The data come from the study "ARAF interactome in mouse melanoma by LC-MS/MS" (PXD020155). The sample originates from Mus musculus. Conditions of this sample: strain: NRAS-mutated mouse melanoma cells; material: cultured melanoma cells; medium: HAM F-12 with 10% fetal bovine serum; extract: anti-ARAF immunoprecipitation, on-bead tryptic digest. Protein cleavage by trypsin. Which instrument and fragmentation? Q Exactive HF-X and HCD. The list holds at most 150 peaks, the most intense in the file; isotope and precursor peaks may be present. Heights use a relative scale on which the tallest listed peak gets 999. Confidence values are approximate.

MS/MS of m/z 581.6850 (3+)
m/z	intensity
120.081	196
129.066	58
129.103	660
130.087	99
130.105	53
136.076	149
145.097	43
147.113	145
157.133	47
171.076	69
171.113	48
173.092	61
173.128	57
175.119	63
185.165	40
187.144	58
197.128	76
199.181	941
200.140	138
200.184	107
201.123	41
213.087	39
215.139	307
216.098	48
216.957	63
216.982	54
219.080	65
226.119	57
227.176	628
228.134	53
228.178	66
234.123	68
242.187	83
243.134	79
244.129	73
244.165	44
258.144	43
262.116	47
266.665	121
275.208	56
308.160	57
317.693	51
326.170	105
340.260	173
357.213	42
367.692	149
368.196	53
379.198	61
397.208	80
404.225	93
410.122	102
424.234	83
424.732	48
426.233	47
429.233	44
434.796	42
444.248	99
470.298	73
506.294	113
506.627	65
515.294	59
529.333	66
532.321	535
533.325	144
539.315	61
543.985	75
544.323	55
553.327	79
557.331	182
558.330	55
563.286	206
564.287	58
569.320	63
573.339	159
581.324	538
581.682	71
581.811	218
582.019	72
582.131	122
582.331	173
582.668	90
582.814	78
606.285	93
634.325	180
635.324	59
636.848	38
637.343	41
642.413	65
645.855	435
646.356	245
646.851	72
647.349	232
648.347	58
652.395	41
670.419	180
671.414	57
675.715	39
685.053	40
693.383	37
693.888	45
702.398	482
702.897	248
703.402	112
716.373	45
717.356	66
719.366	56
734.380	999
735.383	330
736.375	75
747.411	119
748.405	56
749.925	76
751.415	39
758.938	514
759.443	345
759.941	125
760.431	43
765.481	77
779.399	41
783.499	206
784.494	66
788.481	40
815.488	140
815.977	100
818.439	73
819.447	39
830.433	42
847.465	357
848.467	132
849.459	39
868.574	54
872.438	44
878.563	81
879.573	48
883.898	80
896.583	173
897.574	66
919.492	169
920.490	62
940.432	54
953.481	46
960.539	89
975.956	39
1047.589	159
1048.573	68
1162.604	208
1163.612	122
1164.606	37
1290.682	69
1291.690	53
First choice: LLILKDSLISDTRQK 99%
Modified residues: none; Chemical formula: C77H139N21O24; Mass error: +1.7 ppm; Source protein: Interferon-induced very large GTPase 1 (Gvin1, Q80SU7); Position in protein: 1831-1845; Species: Mus musculus; Order not fixed by the main ion series: T12-Q14
Explained peaks:
y1 +K: 147.11
y4 +TRQ: 532.32
y4(2+): 266.67
y5 +D: 647.35
y6 +S: 734.38
y6(2+): 367.69
y7 +I: 847.47
y7(2+): 424.23
y9 +SL: 1047.59
y10 +D: 1162.60
y11(2+) +K: 645.86
y12(2+) +L: 702.40
y13(2+) +I: 758.94
y13(3+): 506.29
y14(2+) +L: 815.49
b2 +LL: 227.18
b3 +I: 340.26
b7: 783.50
b8 +L: 896.58
y1-H2O: 129.10
y1-NH3: 130.09
y2-NH3: 258.14
y4-NH3: 515.29
y6-H2O: 716.37
y6-NH3: 717.36
y7-NH3: 830.43
y11-H2O(2+): 636.85
y11-NH3(2+): 637.34
y12-NH3(2+): 693.89
b7-H2O: 765.48
a2: 199.18
parent(3+): 581.68
SL-CO internal: 173.13
SL internal: 201.12
LK internal: 242.19
KD internal: 244.13
LKD internal: 357.21
DSLI internal: 429.23
LKDS internal: 444.25
ILKD internal: 470.30
y1-H2O M+1: 130.11
a2 M+1: 200.18
b2 M+1: 228.18
y6(2+) M+1: 368.20
y7(2+) M+1: 424.73
y13(3+) M+1: 506.63
y4 M+1: 533.33
parent(3+) M+1: 582.02
y11(2+) M+1: 646.36
y5 M+1: 648.35
y12(2+) M+1: 702.90
y12(2+) M+2: 703.40
y6 M+1: 735.38
y13(2+) M+1: 759.44
y13(2+) M+2: 759.94
y7 M+1: 848.47
y10 M+1: 1163.61
y10 M+2: 1164.61